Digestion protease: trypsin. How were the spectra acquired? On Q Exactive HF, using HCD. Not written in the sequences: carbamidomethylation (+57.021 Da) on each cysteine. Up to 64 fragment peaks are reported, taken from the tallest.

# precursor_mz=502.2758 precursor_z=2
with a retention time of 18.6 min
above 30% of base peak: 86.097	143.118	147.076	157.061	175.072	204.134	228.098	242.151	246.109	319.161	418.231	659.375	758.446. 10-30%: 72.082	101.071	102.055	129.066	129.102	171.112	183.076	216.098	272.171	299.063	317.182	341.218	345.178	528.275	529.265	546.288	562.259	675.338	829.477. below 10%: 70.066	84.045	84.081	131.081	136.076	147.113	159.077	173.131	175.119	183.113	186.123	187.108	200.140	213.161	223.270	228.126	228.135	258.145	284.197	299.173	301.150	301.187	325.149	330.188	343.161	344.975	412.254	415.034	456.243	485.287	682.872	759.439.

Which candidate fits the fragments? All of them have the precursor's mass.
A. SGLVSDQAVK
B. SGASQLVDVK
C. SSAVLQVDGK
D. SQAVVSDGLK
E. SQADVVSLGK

(C)
How many b and y ions match? 2 for A, 2 for B, 12 for C, 2 for D and 3 for E.

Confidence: 0.99
Fragment assignments: imm. V at 72.082, imm. Q-NH3 at 84.045, imm. K-NH3 at 84.081, imm. L/I at 86.097, imm. Q at 101.071, y(1)-H2O at 129.102, internal-SA-CO at 131.081, internal-AV-CO at 143.118, a(2) at 147.076, y(1) at 147.113, b(2)-H2O at 157.061, internal-SA at 159.077, internal-AV at 171.112, b(2) at 175.072, y(2)-H2O at 186.123, y(2)-NH3 at 187.108, internal-QV-CO at 200.140, y(2) at 204.134, internal-VL at 213.161, b(3)-H2O at 228.098, internal-QV at 228.135, internal-LQ at 242.151, b(3) at 246.109, internal-SAV at 258.145, internal-AVL at 284.197, y(3)-H2O at 301.150, a(4) at 317.182, y(3) at 319.161, y(6)^2 at 330.188, internal-VLQ at 341.218, internal-QVD at 343.161, b(4) at 345.178, internal-AVLQ at 412.254, y(4) at 418.231, internal-LQVD at 456.243, y(5)-H2O at 528.275, y(5)-NH3 at 529.265, y(5) at 546.288, y(6) at 659.375, y(7) at 758.446, y(8) at 829.477